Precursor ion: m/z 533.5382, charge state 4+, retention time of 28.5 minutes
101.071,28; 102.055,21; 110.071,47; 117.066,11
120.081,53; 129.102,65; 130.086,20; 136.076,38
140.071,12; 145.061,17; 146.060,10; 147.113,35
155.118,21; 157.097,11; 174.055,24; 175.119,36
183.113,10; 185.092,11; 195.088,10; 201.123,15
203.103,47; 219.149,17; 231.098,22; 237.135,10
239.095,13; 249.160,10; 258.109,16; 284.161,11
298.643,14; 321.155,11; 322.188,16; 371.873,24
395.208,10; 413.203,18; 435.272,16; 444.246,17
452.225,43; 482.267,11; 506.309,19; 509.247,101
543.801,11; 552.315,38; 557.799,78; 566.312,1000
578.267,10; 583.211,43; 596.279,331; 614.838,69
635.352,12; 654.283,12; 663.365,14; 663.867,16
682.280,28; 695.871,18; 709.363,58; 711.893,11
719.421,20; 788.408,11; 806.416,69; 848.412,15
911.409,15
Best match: [+26.0157]-KEEPPSLRPAPPPISGGGYR
Estimated confidence: 0.80
Measured neutral mass: 2130.124 Da
Identified fragments: {"566.312": "b10^2+", "596.279": "y6", "509.247": "y5", "557.799": "b10-NH3^2+", "614.838": "b11^2+", "806.416": "y8", "709.363": "y7", "452.225": "y4", "136.076": "immonium Y", "175.119": "y1", "102.055": "immonium E", "155.118": "b1", "413.203": "b3", "145.061": "int SG", "663.867": "b12^2+ M+1", "201.123": "int SL", "663.365": "b12^2+", "298.643": "y6^2+", "284.161": "b2", "157.097": "int PS-CO", "321.155": "y2-NH3", "711.893": "b13^2+", "482.267": "b8^2+", "185.092": "int PS", "117.066": "int SG-CO", "788.408": "y8-H2O", "183.113": "int SL-H2O", "578.267": "y6-H2O", "395.208": "y3"}

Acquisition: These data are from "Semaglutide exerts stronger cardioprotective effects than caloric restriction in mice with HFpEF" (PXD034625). The biological source of the sample is Mus musculus. Aged female mice were fed a high-fat diet with angiotensin II infusion to model HFpEF, then treated with semaglutide, vehicle or pair feeding, and compared with chow controls. Left ventricle and plasma proteomes were measured. Experimental condition: material: blood plasma. The digesting enzyme was trypsin. The fragments were produced by HCD.